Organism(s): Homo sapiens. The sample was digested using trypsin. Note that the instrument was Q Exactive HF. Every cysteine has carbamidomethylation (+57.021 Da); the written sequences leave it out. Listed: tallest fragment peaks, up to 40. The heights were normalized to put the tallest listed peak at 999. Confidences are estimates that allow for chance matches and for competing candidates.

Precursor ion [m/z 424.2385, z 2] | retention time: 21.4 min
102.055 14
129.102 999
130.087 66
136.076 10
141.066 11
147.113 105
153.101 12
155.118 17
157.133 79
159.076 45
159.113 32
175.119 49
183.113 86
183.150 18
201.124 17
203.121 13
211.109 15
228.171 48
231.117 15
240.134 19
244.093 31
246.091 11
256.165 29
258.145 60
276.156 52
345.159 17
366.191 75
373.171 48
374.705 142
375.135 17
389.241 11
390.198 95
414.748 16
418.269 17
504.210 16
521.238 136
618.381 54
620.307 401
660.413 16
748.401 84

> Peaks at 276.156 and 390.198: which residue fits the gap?
The residue mass of asparagine (N) is 114.043, which matches the gap of 114.042.

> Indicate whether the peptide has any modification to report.
Nope.

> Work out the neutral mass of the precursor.
846.462 Da, obtained as 2 × (m/z − 1.00728).

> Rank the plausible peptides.
VKVMNEK, probability 99%

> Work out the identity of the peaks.
imm. E (102.055), y_1-H2O (129.102), y_1-NH3 (130.087), y_1 (147.113), internal VM-CO (203.121), b_2 (228.171), internal VM (231.117), internal NE (244.093), internal MN (246.091), y_2-H2O (258.145), y_2 (276.156), internal VMN (345.159), y_6-NH3++ (366.191), y_3-NH3 (373.171), y_6++ (374.705), internal MNE (375.135), y_3 (390.198), y_4-NH3 (504.210), y_4 (521.238), y_5 (620.307), y_6 (748.401)

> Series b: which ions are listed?
b2.

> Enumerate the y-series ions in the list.
y1, y2, y3, y4, y5 and y6.

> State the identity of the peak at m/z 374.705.
Ion y_6++ is the peak at m/z 374.705: the last 6 residues (KVMNEK), charge 2+.